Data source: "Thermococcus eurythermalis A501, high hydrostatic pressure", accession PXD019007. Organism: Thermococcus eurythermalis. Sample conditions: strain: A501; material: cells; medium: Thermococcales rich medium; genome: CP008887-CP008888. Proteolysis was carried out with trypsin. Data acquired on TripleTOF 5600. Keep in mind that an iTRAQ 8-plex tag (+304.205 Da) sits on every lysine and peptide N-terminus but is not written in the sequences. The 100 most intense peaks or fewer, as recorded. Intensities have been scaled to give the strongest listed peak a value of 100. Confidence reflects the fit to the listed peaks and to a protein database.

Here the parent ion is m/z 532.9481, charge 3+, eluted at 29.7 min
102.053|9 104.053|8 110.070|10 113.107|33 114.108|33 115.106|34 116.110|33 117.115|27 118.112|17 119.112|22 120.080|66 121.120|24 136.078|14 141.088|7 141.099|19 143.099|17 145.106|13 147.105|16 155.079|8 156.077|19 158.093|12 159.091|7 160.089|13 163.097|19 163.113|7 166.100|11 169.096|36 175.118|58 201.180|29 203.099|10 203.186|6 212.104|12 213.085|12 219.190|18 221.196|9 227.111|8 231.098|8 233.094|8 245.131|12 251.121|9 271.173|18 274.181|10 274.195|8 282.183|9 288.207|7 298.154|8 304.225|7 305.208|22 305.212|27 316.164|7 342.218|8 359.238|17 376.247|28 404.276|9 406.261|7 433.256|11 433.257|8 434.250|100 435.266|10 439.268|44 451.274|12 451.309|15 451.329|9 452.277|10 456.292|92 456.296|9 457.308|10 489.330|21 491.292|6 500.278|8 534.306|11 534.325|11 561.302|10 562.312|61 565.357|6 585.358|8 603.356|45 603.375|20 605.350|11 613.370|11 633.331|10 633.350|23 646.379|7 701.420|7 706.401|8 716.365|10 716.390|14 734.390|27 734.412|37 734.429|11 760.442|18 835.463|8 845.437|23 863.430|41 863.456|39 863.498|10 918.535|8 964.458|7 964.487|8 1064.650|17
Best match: EQATEMFPALR (very strong, 99%)
Modified residues: only the fixed ones
Formula: C63[13C]7H113N18[15N]O21S
Calculated monoisotopic mass: 1595.8284 Da
Mass error: -3.7 ppm
Intensity explained: 57%
Cleavages seen: 10 of 10
Organism: Thermococcus eurythermalis
Precursor neutral mass: 1595.822 Da
Stretches of unproven order: none
Fragment assignments: 104.053 [imm(M)] | 113.107 [tag reporter] | 114.108 [tag reporter] | 115.106 [tag reporter] | 116.110 [tag reporter] | 117.115 [tag reporter] | 118.112 [tag reporter] | 119.112 [tag reporter] | 121.120 [tag reporter] | 158.093 [y1-NH3] | 169.096 [int(PA)] | 175.118 [y1] | 213.085 [int(TE-H2O)] | 231.098 [int(TE)] | 271.173 [y2-NH3] | 282.183 [int(PAL)] | 288.207 [y2] | 305.212 [intact tag] | 316.164 [int(FPA)] | 342.218 [y3-NH3] | 359.238 [y3] | 406.261 [a1] | 434.250 [b1] | 439.268 [y4-NH3] | 456.292 [y4] | 562.312 [b2] | 603.356 [y5] | 605.350 [a3] | 633.350 [b3] | 706.401 [a4] | 716.390 [b4-H2O] | 734.390 [b4] | 734.412 [y6] | 845.437 [b5-H2O] | 863.430 [b5] | 863.456 [y7] | 964.487 [y8]